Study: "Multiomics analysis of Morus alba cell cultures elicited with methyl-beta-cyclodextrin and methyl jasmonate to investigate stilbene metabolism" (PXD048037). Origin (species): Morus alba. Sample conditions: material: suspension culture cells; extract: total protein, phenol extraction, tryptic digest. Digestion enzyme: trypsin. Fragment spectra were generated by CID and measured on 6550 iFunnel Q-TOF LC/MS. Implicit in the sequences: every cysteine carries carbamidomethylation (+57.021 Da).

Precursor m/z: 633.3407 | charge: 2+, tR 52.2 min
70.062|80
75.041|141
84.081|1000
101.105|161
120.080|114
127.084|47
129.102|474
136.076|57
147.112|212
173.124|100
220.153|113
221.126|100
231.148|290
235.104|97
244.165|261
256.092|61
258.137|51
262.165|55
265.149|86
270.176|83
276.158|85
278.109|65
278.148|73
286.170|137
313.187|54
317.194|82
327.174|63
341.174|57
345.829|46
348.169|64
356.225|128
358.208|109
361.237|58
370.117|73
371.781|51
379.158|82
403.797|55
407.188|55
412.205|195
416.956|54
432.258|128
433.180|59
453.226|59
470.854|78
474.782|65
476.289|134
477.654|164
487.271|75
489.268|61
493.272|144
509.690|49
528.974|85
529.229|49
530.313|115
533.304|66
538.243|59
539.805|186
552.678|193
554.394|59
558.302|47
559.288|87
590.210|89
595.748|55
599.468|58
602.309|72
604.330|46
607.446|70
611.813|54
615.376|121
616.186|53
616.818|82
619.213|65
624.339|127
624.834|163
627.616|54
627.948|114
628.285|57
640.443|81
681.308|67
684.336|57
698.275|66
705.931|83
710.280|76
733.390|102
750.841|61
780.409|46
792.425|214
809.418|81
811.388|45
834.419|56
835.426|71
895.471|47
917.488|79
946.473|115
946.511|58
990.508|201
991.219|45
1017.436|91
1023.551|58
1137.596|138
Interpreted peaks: 147.112 is y1, 244.165 is y2, 358.208 is y3, 733.390 is y6, 834.419 is y7, 990.508 is y9, 1137.596 is y10, 432.258 is b4, 533.304 is b5, 809.418 is b7, 129.102 is y1-H2O, 624.339 is prec-H2O++, 624.834 is prec-NH3++, 84.081 is immonium K-NH3, 120.080 is immonium F
Putative peptide: KFGVTEFVNPK (0.90)
Mods: none; Share of listed intensity explained: 31%; Bond coverage: 8 of 10; Source protein: Alcohol dehydrogenase 1 (L484_000865, W9SL73); Position in protein: 238-248; Residues whose order the peaks leave open: G3-V4, E6-F7